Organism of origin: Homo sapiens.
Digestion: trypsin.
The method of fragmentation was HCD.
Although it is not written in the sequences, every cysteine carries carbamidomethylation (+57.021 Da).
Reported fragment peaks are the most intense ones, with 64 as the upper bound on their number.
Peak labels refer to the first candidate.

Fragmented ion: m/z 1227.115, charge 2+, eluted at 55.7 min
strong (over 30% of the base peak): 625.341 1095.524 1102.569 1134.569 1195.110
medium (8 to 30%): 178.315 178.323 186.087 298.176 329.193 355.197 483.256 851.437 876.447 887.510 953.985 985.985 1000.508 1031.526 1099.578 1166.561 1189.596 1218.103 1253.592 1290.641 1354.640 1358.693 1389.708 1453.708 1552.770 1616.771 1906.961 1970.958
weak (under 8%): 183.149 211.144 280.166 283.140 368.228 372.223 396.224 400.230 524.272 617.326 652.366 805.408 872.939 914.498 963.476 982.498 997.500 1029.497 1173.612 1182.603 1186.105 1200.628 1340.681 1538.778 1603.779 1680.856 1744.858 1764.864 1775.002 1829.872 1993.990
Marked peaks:
  329.193 y3 +PGR
  400.230 y4 +A
  625.341 y6 +PQ
  851.437 y8 +PE
  1095.524 y10 +PM[+15.9949]
  1166.561 y11 +A
  1253.592 y12 +S
  1354.640 y13 +T
  1453.708 y14 +V
  1616.771 y15 +Y
  1744.858 y16 +K
  872.939 y16++
  1970.958 y18 +PE
  985.985 y18++
  1029.497 y19++ +S
  1134.569 y21++ +PL
  186.087 b2 +GQ
  283.140 b3 +P
  396.224 b4 +L
  483.256 b5 +S
  1000.508 b9
  1099.578 b10 +V
  1200.628 b11 +T
  1358.693 b13 +SA
  963.476 b18++
  1031.526 y10-CH4SO
  1102.569 y11-CH4SO
  1290.641 y13-CH4SO
  1389.708 y14-CH4SO
  1552.770 y15-CH4SO
  1906.961 y18-CH4SO
  953.985 y18-CH4SO++
  1993.990 y19-CH4SO
  997.500 y19-CH4SO++
  1189.596 y22-H2O++
  982.498 b9-H2O
  1340.681 b13-H2O
  1538.778 b15-CH4SO
  368.228 a4
  1195.110 prec-CH4SO++
  1218.103 prec-H2O++
  183.149 internal PL-CO
  211.144 internal PL
  280.166 internal PLS-H2O
  298.176 internal PLS
  355.197 internal PEK
  524.272 internal PLSPE
  617.326 internal PEKYV
  652.366 internal PLSPEK
Interpretation: GQPLSPEKYVTSAPM[+15.9949]PEPQAPGR
Assignment confidence: 99%
Modified residues: oxidation on M15 | Calculated mass: 2452.2057 Da | Protein match: Immunoglobulin heavy constant mu (IGHM, P01871)